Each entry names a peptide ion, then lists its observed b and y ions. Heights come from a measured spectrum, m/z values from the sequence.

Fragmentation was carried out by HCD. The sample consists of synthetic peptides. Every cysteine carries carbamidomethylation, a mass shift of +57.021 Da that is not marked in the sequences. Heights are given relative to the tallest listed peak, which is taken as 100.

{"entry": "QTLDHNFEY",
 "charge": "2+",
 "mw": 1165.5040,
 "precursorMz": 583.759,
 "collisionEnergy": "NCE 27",
 "msms": [[182.081,100,"y1"],[985.437,28,"b8"],[937.405,21,"y7"],[493.222,18,"b8++"],[856.395,17,"b7"],[709.326,16,"b6"],[230.114,13,"b2"],[311.124,10,"y2"],[824.321,10,"y6"],[1038.453,9,"y8"],[428.701,6,"b7++"],[595.283,5,"b5"],[355.167,5,"b6++"],[458.192,4,"y3"]]}

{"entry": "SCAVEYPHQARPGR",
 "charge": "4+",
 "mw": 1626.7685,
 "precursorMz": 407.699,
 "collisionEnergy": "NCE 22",
 "msms": [[605.807,100,"y10++"],[459.754,66,"y8++"],[460.909,64,"y12+++"],[541.286,40,"y9++"],[248.070,30,"b2"],[437.230,26,"y11+++"],[404.207,10,"y10+++"],[361.193,9,"y9+++"],[655.342,9,"y11++"],[514.253,9,"y13+++"],[306.839,8,"y8+++"],[411.228,8,"y7++"],[319.107,6,"b3"],[547.218,3,"b5"],[418.175,2,"b4"],[274.488,2,"y7+++"],[342.699,2,"y6++"],[329.193,1,"y3"],[690.860,1,"y12++"],[278.669,1,"y5++"]]}

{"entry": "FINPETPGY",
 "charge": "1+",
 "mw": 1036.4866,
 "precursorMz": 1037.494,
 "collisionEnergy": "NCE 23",
 "msms": [[702.346,100,"b6"],[663.298,51,"y6"],[777.341,16,"y7"],[375.203,14,"b3"],[437.203,11,"y4"],[336.155,11,"y3"],[601.298,9,"b5"],[566.246,2,"y5"],[799.398,2,"b7"],[472.255,1,"b4"],[261.160,1,"b2"]]}

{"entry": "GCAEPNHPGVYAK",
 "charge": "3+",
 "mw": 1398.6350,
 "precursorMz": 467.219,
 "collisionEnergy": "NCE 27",
 "msms": [[491.759,100,"y9++"],[591.799,55,"y11++"],[218.059,28,"b2"],[634.356,24,"y6"],[147.113,14,"y1"],[982.510,13,"y9"],[556.280,9,"y10++"],[317.682,8,"y6++"],[289.096,6,"b3"],[771.415,5,"y7"],[537.303,4,"y5"],[218.150,4,"y2"],[443.233,4,"y8++"],[381.213,4,"y3"],[885.458,3,"y8"],[386.211,3,"y7++"]]}